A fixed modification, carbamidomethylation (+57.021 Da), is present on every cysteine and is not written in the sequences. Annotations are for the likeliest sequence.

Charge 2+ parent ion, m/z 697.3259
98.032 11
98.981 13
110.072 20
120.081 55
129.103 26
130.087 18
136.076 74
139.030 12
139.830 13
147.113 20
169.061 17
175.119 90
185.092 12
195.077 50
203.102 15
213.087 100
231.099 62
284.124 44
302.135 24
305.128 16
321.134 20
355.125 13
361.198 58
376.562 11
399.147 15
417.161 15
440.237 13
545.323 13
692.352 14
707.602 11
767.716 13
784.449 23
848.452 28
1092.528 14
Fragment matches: 175.119 [y1] | 361.198 [y2] | 545.323 [y4] | 692.352 [y5] | 848.452 [y7] | 1092.528 [y9] | 231.099 [b2] | 302.135 [b3] | 417.161 [b4] | 784.449 [y7-CH4SO] | 213.087 [b2-H2O] | 284.124 [b3-H2O] | 399.147 [b4-H2O] | 203.102 [a2]
Rank 1: [Formyl]-TTADEGVM[Oxidation]ALWR
Match probability: 90%
Formula: C59H92N16O21S | Calculated mass: 1392.6344 Da | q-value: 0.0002 | From protein: ADP/ATP translocase (SMACR_08176, A0A8S8ZKH8) | Protein positions: 67-78 | Observed mass: 1392.637 Da | Residues the ladder does not order: T1-T2, G6-V7, A9-L10

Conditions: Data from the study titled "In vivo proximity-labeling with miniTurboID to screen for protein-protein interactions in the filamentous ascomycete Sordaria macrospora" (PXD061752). The sample material stems from Sordaria macrospora. Conditions of this sample: material: mycelium, biotin affinity-enriched proteins; medium: Biomalt maize medium. The sample was digested using trypsin. The measurements were made on Q Exactive HF. The peak lists were processed by MaxQuant, which moves fragments of known charge to their 1+ m/z.